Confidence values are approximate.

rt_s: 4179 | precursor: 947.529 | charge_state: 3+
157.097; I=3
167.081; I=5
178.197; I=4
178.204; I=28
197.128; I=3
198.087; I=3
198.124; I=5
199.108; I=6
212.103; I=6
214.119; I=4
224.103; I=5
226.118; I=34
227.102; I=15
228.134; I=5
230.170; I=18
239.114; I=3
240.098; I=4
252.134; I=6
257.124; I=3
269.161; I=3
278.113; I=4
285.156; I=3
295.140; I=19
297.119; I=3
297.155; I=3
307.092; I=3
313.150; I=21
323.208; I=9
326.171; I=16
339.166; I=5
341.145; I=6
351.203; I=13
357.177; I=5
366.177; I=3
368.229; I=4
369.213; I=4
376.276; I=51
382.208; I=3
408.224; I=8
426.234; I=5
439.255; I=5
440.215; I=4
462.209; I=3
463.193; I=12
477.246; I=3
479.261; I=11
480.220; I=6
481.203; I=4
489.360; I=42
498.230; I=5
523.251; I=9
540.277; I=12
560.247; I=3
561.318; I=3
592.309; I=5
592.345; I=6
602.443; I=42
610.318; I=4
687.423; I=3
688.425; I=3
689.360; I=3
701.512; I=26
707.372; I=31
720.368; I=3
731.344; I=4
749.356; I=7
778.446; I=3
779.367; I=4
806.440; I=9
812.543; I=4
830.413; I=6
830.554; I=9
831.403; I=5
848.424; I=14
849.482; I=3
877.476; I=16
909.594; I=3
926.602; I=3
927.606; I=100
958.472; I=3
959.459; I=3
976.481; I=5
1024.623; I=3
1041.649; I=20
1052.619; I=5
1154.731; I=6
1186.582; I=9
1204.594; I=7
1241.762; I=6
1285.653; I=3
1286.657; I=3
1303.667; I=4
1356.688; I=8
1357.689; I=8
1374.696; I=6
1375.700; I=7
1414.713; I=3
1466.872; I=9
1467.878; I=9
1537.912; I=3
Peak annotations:
ion	m/z
y_6	927.606
y_1	376.276
y_2	489.360
y_3	602.443
int. PQ	226.118
y_4	701.512
int. PQS	313.150
y_7	1041.649
int. PQS-H2O	295.140
tag ion	230.170
int. PEV	326.171
int. PE	227.102
b_9	848.424
int. PPGV	351.203
int. PQSLN	540.277
int. PPGVQ	479.261
y_5	830.554
b_12-H2O	1186.582
y_11 13C	1467.878
y_11	1466.872
b_14-H2O 13C	1357.689
b_14-H2O	1356.688
b_12	1204.594
b_8	749.356
b_14 13C	1375.700
b_9-H2O	830.413
int. PE-CO	199.108
y_9	1241.762
int. PPGVQL	592.345
b_14	1374.696
b_5-H2O	480.220
int. NPE	341.145
int. NP	212.103
y_8	1154.731
int. PPG	252.134
int. QLD	357.177
b_9-NH3	831.403
b_5	498.230
int. GPSP	339.166
int. PEVL	439.255
b_10	976.481
int. PQ-CO	198.124
int. PQSL	426.234
int. VQ	228.134
b_13	1303.667
int. NPEV	440.215
y_5-H2O	812.543
int. PGVQLD	610.318
b_2-NH3	240.098
b_8-H2O	731.344
b_5-NH3	481.203
b_10-H2O	958.472
int. GV	157.097
b_2-H2O	239.114
b_10-NH3	959.459
int. PGVQ	382.208
b_3-NH3	297.119
y_7-NH3	1024.623
b_13-H2O 13C	1286.657
int. APQ	297.155
b_2	257.124
int. GVQ	285.156
b_13-H2O	1285.653
y_6-H2O	909.594
y_12	1537.912
Peptide call: QQGPSPPGVQLDVAPQSLNPEVLLK(tmt)
ID confidence: very strong, 99%
Calculated monoisotopic mass: 2839.5646 Da | Protein match: Bcl-2-like protein 13 (Bcl2l13, P59017) | Organism: Mus musculus | Stretches of unproven order: G3-S5, P6-G8, L11-D12, P15-Q16

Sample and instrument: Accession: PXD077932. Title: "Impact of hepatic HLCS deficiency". Species: Mus musculus. The digesting enzyme was trypsin. Acquisition: HCD on Orbitrap Fusion Lumos.